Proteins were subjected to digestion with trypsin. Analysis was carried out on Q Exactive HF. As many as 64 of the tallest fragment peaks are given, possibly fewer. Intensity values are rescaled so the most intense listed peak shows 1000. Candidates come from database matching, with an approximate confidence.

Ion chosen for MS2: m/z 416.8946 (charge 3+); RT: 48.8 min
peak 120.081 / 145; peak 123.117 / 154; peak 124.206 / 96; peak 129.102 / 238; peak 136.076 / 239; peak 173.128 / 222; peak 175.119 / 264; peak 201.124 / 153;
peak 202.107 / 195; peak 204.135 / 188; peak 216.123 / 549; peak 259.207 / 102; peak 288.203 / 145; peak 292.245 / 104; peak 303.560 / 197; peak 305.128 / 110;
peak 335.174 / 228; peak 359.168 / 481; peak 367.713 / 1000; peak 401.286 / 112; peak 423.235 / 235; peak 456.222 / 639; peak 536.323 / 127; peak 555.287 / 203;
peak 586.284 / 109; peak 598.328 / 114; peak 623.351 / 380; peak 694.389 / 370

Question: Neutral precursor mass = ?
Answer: The neutral mass is 1247.662 Da, from (m/z − 1.00728) × 3.

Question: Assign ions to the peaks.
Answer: 175.119 [y1 +R], 423.235 [y3 +TF], 536.323 [y4 +L], 623.351 [y5 +S], 694.389 [y6 +A], 359.168 [b3 +RSD], 456.222 [b4 +P], 555.287 [b5 +V], 173.128 [int(SL-CO)], 201.124 [int(SL)], 120.081 [imm F]

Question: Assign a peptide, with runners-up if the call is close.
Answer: {"RSDPVASLTFR": "99%"}

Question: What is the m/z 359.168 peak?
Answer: For m/z 359.168, the assignment is b3: the first 3 residues (RSD), charge 1+.

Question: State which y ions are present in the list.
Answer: y1, y3, y4, y5 and y6.

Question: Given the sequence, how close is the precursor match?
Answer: The theoretical m/z is 416.8947, which gives an error of -0.2 ppm.

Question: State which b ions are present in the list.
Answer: b3, b4 and b5.